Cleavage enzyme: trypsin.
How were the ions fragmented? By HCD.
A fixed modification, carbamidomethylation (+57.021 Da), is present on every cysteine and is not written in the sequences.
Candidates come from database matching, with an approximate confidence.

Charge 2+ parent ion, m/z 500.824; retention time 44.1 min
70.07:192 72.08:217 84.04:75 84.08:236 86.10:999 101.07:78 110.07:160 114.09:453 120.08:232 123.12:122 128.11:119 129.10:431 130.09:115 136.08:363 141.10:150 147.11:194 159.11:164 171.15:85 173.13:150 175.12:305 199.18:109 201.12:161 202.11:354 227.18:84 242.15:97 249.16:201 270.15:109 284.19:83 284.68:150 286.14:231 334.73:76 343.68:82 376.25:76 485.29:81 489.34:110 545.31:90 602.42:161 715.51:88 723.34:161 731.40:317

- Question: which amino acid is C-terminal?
  That is lysine (K).

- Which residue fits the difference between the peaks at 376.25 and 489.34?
  The gap equals 113.09 and corresponds to leucine or isoleucine (L/I), which has a residue mass of 113.08.

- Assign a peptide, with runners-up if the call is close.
  GDLLILTKK 99%

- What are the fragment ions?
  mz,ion
147.11,y1
376.25,y3
489.34,y4
602.42,y5
715.51,y6
286.14,b3
129.10,y1-H2O
130.09,y1-NH3
84.08,immonium K-NH3
86.10,immonium L/I

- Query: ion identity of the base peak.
  m/z 86.10: immonium L/I, the immonium ion of leucine or isoleucine.

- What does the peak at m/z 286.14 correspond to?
  For m/z 286.14, the assignment is b3: the first 3 residues (GDL), charge 1+.